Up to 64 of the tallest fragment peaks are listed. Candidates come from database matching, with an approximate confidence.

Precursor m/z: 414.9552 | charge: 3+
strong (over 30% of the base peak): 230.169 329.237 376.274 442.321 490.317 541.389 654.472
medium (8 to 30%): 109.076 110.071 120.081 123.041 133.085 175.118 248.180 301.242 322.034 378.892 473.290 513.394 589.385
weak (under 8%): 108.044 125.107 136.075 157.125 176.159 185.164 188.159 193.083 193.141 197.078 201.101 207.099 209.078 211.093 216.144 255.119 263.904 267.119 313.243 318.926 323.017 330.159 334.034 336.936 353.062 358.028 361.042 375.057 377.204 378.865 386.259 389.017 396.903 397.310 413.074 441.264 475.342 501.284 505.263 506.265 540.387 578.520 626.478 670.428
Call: [TMT6plex]-VIVLVNK[TMT6plex] (high)
PTMs: a TMT 6/10/11-plex tag on the N-terminus and a TMT 6/10/11-plex tag on K7
Chemical formula: C53[13C]8H109N11[15N]2O13
Monoisotopic mass: 1241.8477 Da
Share of listed intensity explained: 61%
Source protein: Interferon-induced helicase C domain-containing protein 1 (Ifih1, Q8R5F7)
Residues: 360-366
Species: Mus musculus
Observed mass: 1241.844 Da
Residues whose order the peaks leave open: none
Marked peaks:
  230.17 intact tag
  301.24 a_1
  329.24 b_1
  376.27 y_1
  442.32 b_2
  473.29 y_2-NH3
  490.32 y_2
  513.39 a_3
  541.39 b_3
  589.39 y_3
  626.48 a_4
  654.47 b_4

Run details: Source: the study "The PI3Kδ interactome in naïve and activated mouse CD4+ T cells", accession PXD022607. Taxon: Mus musculus. Conditions of this sample: material: CD4+ T cell blasts; extract: streptavidin affinity purification; mixed: p110δ-AviTag vs control pull-down, unstimulated vs TCR-stimulated. The proteins were cleaved with trypsin. Mass spectrometer: Q Exactive Plus. Fragmentation method: HCD.